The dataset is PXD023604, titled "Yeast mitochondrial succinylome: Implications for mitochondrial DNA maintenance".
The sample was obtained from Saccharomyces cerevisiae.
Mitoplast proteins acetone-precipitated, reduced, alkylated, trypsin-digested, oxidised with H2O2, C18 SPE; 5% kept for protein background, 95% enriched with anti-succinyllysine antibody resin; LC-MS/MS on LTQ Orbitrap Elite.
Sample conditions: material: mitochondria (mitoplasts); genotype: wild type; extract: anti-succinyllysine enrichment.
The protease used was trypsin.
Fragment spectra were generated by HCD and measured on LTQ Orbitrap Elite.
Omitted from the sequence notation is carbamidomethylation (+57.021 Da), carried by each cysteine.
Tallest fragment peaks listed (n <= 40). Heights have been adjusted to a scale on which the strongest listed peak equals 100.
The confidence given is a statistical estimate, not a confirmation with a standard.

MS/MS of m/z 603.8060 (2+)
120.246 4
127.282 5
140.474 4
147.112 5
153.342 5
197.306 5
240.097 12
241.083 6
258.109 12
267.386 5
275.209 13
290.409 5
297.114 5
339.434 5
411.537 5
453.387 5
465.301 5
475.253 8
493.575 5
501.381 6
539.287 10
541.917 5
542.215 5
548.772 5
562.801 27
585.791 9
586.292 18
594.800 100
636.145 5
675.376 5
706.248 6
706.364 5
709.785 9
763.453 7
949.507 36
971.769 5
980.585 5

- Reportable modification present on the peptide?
  Yes, it carries oxidation on M5.

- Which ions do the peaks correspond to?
  147.11 y1, 240.10 b2-H2O, 241.08 b2-NH3, 258.11 b2, 275.21 y2, 297.11 b3-H2O, 475.25 y8^2, 501.38 y4, 539.29 y9^2, 594.80 parent-H2O^2, 706.25 b6, 763.45 y6, 949.51 y8

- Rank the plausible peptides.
  EQGEM[+15.9949]DIIKK
Match probability: 99%
Other candidates: n/a

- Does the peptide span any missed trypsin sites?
  No cut occurred after K9, so the count is 1.